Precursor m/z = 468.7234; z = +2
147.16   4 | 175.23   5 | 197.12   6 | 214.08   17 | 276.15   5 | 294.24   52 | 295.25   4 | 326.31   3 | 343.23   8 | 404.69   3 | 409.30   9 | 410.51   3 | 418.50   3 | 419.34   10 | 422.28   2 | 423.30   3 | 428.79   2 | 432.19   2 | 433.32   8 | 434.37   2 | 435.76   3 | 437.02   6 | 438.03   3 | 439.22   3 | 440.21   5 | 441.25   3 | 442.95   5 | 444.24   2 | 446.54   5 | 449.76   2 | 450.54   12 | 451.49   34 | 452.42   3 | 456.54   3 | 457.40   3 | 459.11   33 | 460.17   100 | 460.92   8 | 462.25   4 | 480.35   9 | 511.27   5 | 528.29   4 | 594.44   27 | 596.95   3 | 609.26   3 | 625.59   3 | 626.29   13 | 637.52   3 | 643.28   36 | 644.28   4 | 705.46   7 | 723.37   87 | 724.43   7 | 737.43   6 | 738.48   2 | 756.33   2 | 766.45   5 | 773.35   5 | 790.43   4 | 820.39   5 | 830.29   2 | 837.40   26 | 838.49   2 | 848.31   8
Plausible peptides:
* VNENADFK - near certain
Modifications: none
Formula: C40H61N11O15
Calculated mass: 935.4349 Da
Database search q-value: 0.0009
Observed mass: 935.432 Da
Annotated peaks: precursor-H2O++ 460.17 | y6 723.37 | y2 294.24 | b6 643.28 | y5 594.44 | y7 837.40 | b2 214.08 | b6-NH3 626.29 | y7++ 419.34 | y3 409.30 | y4 480.35 | b3 343.23 | y6 isotope 724.43 | y6-H2O 705.46 | b2-NH3 197.12 | b4-NH3 440.21 | b5-NH3 511.27 | y7-NH3 820.39 | b7-NH3 773.35 | b5 528.29 | b7 790.43 | y4-H2O 462.25 | y1 147.16 | b6 isotope 644.28 | y7 isotope 838.49

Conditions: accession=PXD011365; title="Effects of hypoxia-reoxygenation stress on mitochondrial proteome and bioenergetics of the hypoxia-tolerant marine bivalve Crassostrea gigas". This sample is of Magallana gigas origin. The study asks how hypoxia-reoxygenation stress changes mitochondrial function and the mitochondrial proteome and phosphoproteome of the hypoxia-tolerant Pacific oyster. Gill mitochondria from oysters exposed to normoxia (control), 24 h hypoxia, or hypoxia followed by 1 h reoxygenation were analysed. Total mitochondrial proteome (n=3 per condition) and phosphoprotein-enriched fractions (n=5 per condition) were measured. Recorded for this sample: material: gill mitochondria. The proteins underwent trypsin digestion. Fragmented using CID. Expect fragment mass errors of up to 0.5 m/z.